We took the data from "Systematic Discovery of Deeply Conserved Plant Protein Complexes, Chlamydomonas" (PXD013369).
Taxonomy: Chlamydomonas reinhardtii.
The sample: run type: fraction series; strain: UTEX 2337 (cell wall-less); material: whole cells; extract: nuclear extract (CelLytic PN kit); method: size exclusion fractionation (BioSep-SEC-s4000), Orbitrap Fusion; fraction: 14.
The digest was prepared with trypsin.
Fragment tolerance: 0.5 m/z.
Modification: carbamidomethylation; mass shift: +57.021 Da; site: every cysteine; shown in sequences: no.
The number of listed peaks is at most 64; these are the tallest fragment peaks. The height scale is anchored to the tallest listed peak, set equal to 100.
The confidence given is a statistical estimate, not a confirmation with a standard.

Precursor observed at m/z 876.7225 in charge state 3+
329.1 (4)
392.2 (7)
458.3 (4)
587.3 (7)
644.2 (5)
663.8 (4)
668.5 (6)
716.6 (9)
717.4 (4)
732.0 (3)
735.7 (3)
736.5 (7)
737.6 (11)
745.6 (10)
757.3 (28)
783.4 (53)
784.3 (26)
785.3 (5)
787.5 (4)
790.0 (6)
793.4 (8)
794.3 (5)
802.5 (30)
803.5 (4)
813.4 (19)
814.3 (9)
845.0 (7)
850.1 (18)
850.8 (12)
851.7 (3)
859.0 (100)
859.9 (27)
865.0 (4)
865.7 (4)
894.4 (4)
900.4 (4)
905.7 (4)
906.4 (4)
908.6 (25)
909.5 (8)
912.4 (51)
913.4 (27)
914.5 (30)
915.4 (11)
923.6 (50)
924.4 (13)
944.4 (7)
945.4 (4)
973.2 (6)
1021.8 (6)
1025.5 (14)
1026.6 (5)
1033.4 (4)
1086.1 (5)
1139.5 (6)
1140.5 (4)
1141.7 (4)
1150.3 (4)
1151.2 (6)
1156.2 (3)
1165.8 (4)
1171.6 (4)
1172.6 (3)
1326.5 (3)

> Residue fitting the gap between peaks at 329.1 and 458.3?
The peaks are 129.2 apart, matching glutamate (E) with residue mass 129.0.

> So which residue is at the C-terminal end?
Arginine, written R.

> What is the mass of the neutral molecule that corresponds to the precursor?
2627.146 Da; that is (m/z − 1.00728) times 3.

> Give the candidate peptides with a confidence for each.
HYPGQTEPDGEDYNIEPVEEGPR
ID confidence: 0.99

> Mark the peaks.
y3+ = 329.1, y7++ = 392.2, y4+ = 458.3, y5+ = 587.3, b12++ = 663.8, b13++ = 745.6, y7+ = 783.4, y7+ isotope = 784.3, y14++ or b14++ = 802.5, b7+ = 813.4, b7+ isotope = 814.3, b15-H2O++ = 850.1, b15++ = 859.0, y8-H2O+ = 894.4, y16++ = 908.6, y8+ = 912.4, y8+ isotope = 913.4, b16-H2O++ = 914.5, b16++ = 923.6, y17++ = 973.2, y9+ = 1025.5, y9+ isotope = 1026.6, b19++ = 1086.1, y10+ = 1139.5, y10+ isotope = 1140.5, b12+ = 1326.5

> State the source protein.
Large ribosomal subunit protein uL18 C-terminal eukaryotes domain-containing protein (CHLRE_14g621450v5, A8HP55), residues 118 to 140.

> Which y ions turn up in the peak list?
y3, y4, y5, y7, y8, y9, y10, y16 and y17.